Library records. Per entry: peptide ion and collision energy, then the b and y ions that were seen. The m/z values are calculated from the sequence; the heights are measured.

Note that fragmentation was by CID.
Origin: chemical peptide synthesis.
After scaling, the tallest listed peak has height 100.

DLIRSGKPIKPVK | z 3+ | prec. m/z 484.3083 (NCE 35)
147.1128 5 y1
172.1206 1 y3^2
229.1183 21 b2
236.1681 1 y4^2
246.1812 1 y2
249.6554 1 b4^2
293.1714 1 b5^2
321.6821 1 b6^2
341.2365 76 y6^2
342.2024 31 b3
343.2340 18 y3
385.7296 8 b7^2
405.2840 2 y7^2
433.7947 2 y8^2
471.3289 15 y4
477.3108 1 y9^2
490.7980 6 b9^2
498.3035 11 b4
554.8455 23 b10^2
555.3613 34 y10^2
584.4130 12 y5
585.3355 9 b5
603.3719 30 b11^2
611.9033 28 y11^2
642.3569 17 b6
652.9061 97 b12^2
668.4454 1 y12^2
681.4658 91 y6
770.4519 100 b7
809.5607 1 y7
866.5822 1 y8
867.5047 1 b8
953.6143 1 y9
980.5887 4 b9
1108.6837 4 b10
1109.7153 2 y10
1205.7365 1 b11
1222.7994 1 y11

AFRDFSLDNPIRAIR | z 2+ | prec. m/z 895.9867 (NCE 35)
288.2030 1 y2
359.2401 2 y3
375.2139 3 b3
419.2163 1 b7^2
420.2641 2 y7^2
477.7776 1 y8^2
490.2408 19 b4
515.3412 1 y4
533.7513 1 b9^2
534.3196 1 y9^2
577.8356 1 y10^2
582.2776 1 b10^2
628.4253 1 y5
637.3093 2 b5
651.3699 5 y11^2
708.8834 9 y12^2
716.8702 3 b12^2
724.3413 1 b6
725.4781 8 y6
752.3888 2 b13^2
786.9339 2 y13^2
808.9308 24 b14^2
837.4254 4 b7
839.5210 72 y7
860.4681 2 y14^2
952.4523 100 b8
954.5479 4 y8
1066.4952 8 b9
1067.6320 4 y9
1154.6641 1 y10
1163.5480 1 b10
1276.6321 1 b11
1301.7324 15 y11
1416.7594 3 y12
1432.7332 1 b12
1503.7703 1 b13
1572.8605 1 y13
1616.8544 2 b14

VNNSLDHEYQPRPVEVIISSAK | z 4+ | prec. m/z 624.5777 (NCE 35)
214.1186 11 b2
218.1499 1 y2
253.1527 4 y5^2
305.1819 4 y3
309.6947 12 y6^2
328.1616 3 b3
359.2289 4 y7^2
390.6854 2 b7^2
392.2140 33 y4
400.2433 1 y11^3
415.1936 5 b4
432.5942 4 y12^3
455.2067 2 b8^2
473.2844 1 y9^2
485.2321 1 b12^3
505.2980 84 y5
517.5831 2 b13^3
521.8108 1 y10^2
528.2776 7 b5
529.6349 2 y14^3
536.7383 7 b9^2
550.6059 2 b14^3
572.6490 1 y15^3
593.6201 26 b15^3
599.8613 2 y11^2
600.7676 19 b10^2
618.3354 41 y16^3
618.3821 41 y6
643.3046 2 b6
648.3877 100 y12^2
649.2940 17 b11^2
694.3724 26 y18^3
717.4505 16 y7
775.8710 2 b13^2
780.3635 1 b7
783.7326 4 b21^3
793.9487 45 y14^2
846.4931 1 y8
858.4700 10 y15^2
909.4061 2 b8
945.5615 1 y9
984.5129 4 y17^2
1041.0549 1 y18^2
1042.6143 1 y10
1052.5447 3 b18^2
1072.4694 2 b9
1084.5709 2 y19^2
1141.5924 1 y20^2
1198.6139 1 y21^2
1198.7155 1 y11
1200.5280 1 b10

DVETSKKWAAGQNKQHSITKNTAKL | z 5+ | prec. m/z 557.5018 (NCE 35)
166.1206 1 y3^2
215.1026 53 b2
225.4780 3 y6^3
259.1606 3 y7^3
260.1969 15 y2
263.4765 1 b7^3
273.6659 4 y5^2
325.5029 2 b8^3
331.2340 11 y3
344.1452 16 b3
349.1819 2 b9^3
372.8610 6 b10^3
388.2372 11 y7^2
391.8681 3 b11^3
414.2385 15 y11^3
432.2816 25 y4
434.5543 10 b12^3
445.1929 23 b4
472.5686 11 b13^3
487.7507 29 b8^2
488.2953 41 y9^2
515.2670 68 b14^3
523.2693 26 b9^2
532.2249 73 b5
546.3246 100 y5
558.7878 3 b10^2
580.3235 82 y16^3
587.2986 19 b11^2
603.6395 12 b16^3
620.8541 31 y11^2
632.6501 64 b17^3
651.3279 28 b12^2
674.4196 24 y6
684.9016 15 y12^2
704.0274 55 b19^3
708.3493 31 b13^2
746.7257 38 b20^3
751.4256 9 y20^3
772.3968 49 b14^2
775.4672 44 y7
780.4363 17 y21^3
788.4149 41 b7
805.9523 5 y14^2
818.4225 6 b22^3
834.4630 17 y15^2
836.4261 20 b15^2
842.1016 17 b23^3
869.9816 21 y16^2
888.5513 17 y8
904.9556 2 b16^2
905.5001 9 y17^2
948.4716 7 b17^2
974.4942 1 b8
975.5833 11 y9
998.5398 3 y18^2
1005.0136 6 b18^2
1045.5312 1 b9
1055.5375 1 b19^2
1062.5873 1 y19^2
1112.6422 1 y10
1116.5684 1 b10
1119.5850 1 b20^2
1126.6348 1 y20^2
1173.5898 1 b11
1176.6063 1 b21^2
1220.6746 1 y22^2
1240.7008 1 y11
1301.6484 1 b12
1334.7301 1 y24^2

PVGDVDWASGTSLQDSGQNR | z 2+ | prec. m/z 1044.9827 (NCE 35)
369.1768 20 b4
417.2205 2 y3
468.2453 13 b5
474.2419 9 y4
553.2653 1 y10^2
561.2739 59 y5
583.2722 45 b6
676.3009 42 y6
753.8502 4 y14^2
769.3515 18 b7
804.3595 41 y7
811.3637 2 y15^2
840.3887 21 b8
860.8979 2 y16^2
917.4435 24 y8
918.4114 14 y17^2
927.4207 17 b9
946.9221 6 y18^2
984.4421 5 b10
996.4563 3 y19^2
1004.4756 54 y9
1085.4899 9 b11
1105.5232 21 y10
1162.5447 61 y11
1172.5219 4 b12
1249.5768 100 y12
1285.6060 6 b13
1320.6139 66 y13
1413.6644 11 b14
1506.6931 53 y14
1528.6914 27 b15
1615.7235 2 b16
1621.7201 20 y15
1672.7449 1 b17
1720.7886 8 y16
1800.8035 2 b18
1835.8154 1 y17
1892.8369 2 y18
1914.8464 1 b19

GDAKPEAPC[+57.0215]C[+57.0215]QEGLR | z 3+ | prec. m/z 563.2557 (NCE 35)
173.0557 1 b2
173.1159 1 y3^2
175.1190 1 y1
235.1239 1 b5^2
244.0928 1 b3
288.2030 1 y2
301.6665 1 y5^2
335.1638 1 b7^2
345.2245 6 y3
372.1878 2 b4
381.6818 4 y6^2
383.6901 3 b8^2
461.6971 1 y7^2
463.7055 5 b9^2
469.2405 1 b5
474.2671 6 y4
510.2235 100 y8^2
543.7208 4 b10^2
545.7421 4 y9^2
598.2831 3 b6
602.3256 6 y5
607.7501 4 b11^2
610.2634 1 y10^2
658.7897 12 y11^2
669.3203 45 b7
672.2714 8 b12^2
700.7821 1 b13^2
722.8372 2 y12^2
757.3242 5 b14^2
758.3558 11 y13^2
762.3563 10 y6
766.3730 1 b8
815.8693 1 y14^2
922.3870 2 y7
926.4036 1 b9
1019.4397 2 y8
1086.4343 1 b10
1090.4768 1 y9
1214.4929 1 b11

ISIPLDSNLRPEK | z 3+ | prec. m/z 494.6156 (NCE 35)
147.1128 1 y1
187.1077 1 y3^2
201.1234 6 b2
276.1554 1 y2
314.2074 2 b3
373.2082 1 y3
411.2602 1 b4
422.2378 2 y7^2
479.7513 1 y8^2
524.3442 1 b5
529.3093 1 y4
536.2933 1 y9^2
584.8196 100 y10^2
603.8457 1 b11^2
639.3712 1 b6
641.3617 48 y11^2
642.3933 7 y5
668.3670 1 b12^2
684.8777 31 y12^2
726.4033 1 b7
756.4363 1 y6
840.4462 1 b8
843.4683 1 y7
958.4952 1 y8
1071.5793 1 y9

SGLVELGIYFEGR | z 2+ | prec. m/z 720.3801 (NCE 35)
232.1404 5 y2
258.1448 8 b3
357.2133 9 b4
361.1830 9 y3
421.2138 1 y7^2
477.7558 1 y8^2
486.2558 14 b5
508.2514 35 y4
542.2771 1 y9^2
591.8113 9 y10^2
599.3399 41 b6
648.3533 3 y11^2
656.3614 12 b7
671.3148 62 y5
769.4454 39 b8
784.3988 19 y6
841.4203 100 y7
932.5088 26 b9
954.5043 35 y8
1079.5771 10 b10
1083.5470 42 y9
1182.6154 9 y10
1208.6198 9 b11
1265.6412 3 b12
1352.7208 1 y12

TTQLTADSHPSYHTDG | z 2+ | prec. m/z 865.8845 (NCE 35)
292.1139 1 y3
331.1612 7 b3
429.1729 14 y4
444.2453 9 b4
457.1936 1 y8^2
478.2276 2 b9^2
545.2930 7 b5
558.2231 11 y10^2
570.2700 1 b11^2
592.2361 8 y5
593.7416 1 y11^2
616.3301 7 b6
644.2654 12 y12^2
679.2682 10 y6
700.8075 5 y13^2
720.3311 43 b13^2
731.3570 13 b7
764.8368 16 y14^2
770.8550 40 b14^2
776.3210 100 y7
815.3606 8 y15^2
818.3890 8 b8
828.3685 75 b15^2
913.3799 17 y8
955.4479 58 b9
1000.4119 58 y9
1052.5007 3 b10
1115.4388 39 y10
1139.5327 8 b11
1186.4760 50 y11
1287.5237 52 y12
1302.5961 18 b12
1400.6077 18 y13
1439.6550 5 b13
1528.6663 2 y14
1540.7026 1 b14
1629.7140 1 y15

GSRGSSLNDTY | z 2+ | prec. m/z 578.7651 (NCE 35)
182.0812 5 y1
223.1113 1 b5^2
266.6273 1 b6^2
283.1288 12 y2
301.1619 2 b3
323.1694 1 b7^2
358.1833 1 b4
380.1908 8 b8^2
398.1558 3 y3
445.2154 7 b5
488.2281 100 b10^2
506.7383 1 y9^2
512.1987 5 y4
532.2474 4 b6
550.2543 1 y10^2
625.2828 2 y5
645.3315 21 b7
712.3148 3 y6
759.3744 20 b8
799.3469 1 y7
856.3683 3 y8
874.4013 22 b9
975.4490 17 b10
1012.4694 1 y9
1099.5015 1 y10

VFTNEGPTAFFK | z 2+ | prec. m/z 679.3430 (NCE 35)
247.1441 11 b2
294.1812 13 y2
348.1918 7 b3
355.6972 1 y6^2
384.2080 1 y7^2
441.2496 26 y3
448.7292 1 y8^2
462.2347 3 b4
505.7507 1 y9^2
512.2867 9 y4
556.2745 37 y10^2
591.2773 28 b5
613.3344 4 y5
629.8088 21 y11^2
648.2988 10 b6
710.3872 32 y6
745.3515 1 b7
767.4086 100 y7
846.3992 1 b8
896.4512 22 y8
917.4363 7 b9
1010.4942 28 y9
1064.5048 9 b10
1111.5419 66 y10
1211.5731 8 b11
1258.6102 1 y11

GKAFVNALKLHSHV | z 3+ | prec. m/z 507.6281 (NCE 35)
186.1237 14 b2
240.1217 2 y4^2
252.1525 1 b5^2
255.1452 4 y2
257.1608 3 b3
296.6637 2 y5^2
309.1739 1 b6^2
342.1772 7 y3
344.6925 2 b7^2
360.7112 3 y6^2
401.2345 1 b8^2
404.2292 3 b4
417.2532 2 y7^2
465.2820 1 b9^2
479.2361 11 y4
503.2976 1 b5
509.7932 1 y9^2
521.8240 2 b10^2
559.3275 15 y10^2
590.3535 8 b11^2
592.3202 12 y5
617.3406 2 b6
632.8617 48 y11^2
633.8695 9 b12^2
668.3802 100 y12^2
688.3777 4 b7
702.3989 13 b13^2
720.4152 7 y6
732.4277 1 y13^2
801.4617 5 b8
833.4992 4 y7
904.5363 1 y8
929.5567 1 b9
1018.5792 1 y9
1042.6407 1 b10
1117.6477 1 y10
1179.6997 1 b11
1266.7317 1 b12

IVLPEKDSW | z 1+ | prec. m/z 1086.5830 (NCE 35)
326.2438 1 b3
407.1561 1 y3
423.2966 1 b4
535.2511 12 y4
552.3392 1 b5
664.2937 2 y5
680.4341 2 b6
761.3464 100 y6
795.4611 13 b7
874.4305 38 y7
882.4931 20 b8
973.4989 1 y8